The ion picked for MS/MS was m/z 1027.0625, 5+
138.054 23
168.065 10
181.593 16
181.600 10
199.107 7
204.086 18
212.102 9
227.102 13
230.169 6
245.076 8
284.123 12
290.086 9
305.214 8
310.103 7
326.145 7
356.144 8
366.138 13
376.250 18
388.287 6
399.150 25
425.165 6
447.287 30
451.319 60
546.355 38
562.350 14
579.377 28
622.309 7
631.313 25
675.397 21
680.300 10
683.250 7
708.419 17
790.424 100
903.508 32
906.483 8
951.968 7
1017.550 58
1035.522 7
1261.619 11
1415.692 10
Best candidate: [+304.2071]-AAVEDINPADDPNNQGEDEFEEAEQVREENLPEES[+79.9663]EEQK[+304.2071]
Chance of being right: 90%
Alternatives: n/a
PTMs: a TMTpro tag on the N-terminus, phosphorylation on S35 and a TMTpro tag on K39; Molecular formula: C198[13C]14H327N52[15N]4O89P; Calculated mass: 5130.2872 Da; Precursor error: -2.2 ppm; Species: Mus musculus; Order not fixed by the main ion series: P8-D11, P12-L31, P32-E36
Fragment assignments:
ion	m/z
int PE-CO	199.11
int NP	212.10
int PE	227.10
int ED	245.08
int PAD	284.12
tag ion	305.21
int PNN	326.15
int PEE	356.14
b1	376.25
int PADD	399.15
b2	447.29
y1	451.32
b3	546.36
y2-NH3	562.35
y2	579.38
y8-H3PO4++	631.31
b4	675.40
y8++	680.30
y3	708.42
b5	790.42
b6	903.51
y5-H3PO4	906.48
y13-H3PO4++	951.97
b7	1017.55
y6-H3PO4	1035.52
y8-H3PO4	1261.62
b11	1415.69

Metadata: Sampled organism(s): Mus musculus. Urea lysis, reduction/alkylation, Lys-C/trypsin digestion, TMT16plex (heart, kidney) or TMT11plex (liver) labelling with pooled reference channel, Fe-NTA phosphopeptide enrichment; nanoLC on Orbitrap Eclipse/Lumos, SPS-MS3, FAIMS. Recorded for this sample: strain: Collaborative Cross strains (mixed in multiplex); material: heart; treatment: fasted 6 hours; extract: Fe-NTA phosphopeptide enrichment; multiplexed samples: male and female mice of 58 Collaborative Cross strains plus pooled reference. Protease used: trypsin. These are HCD spectra.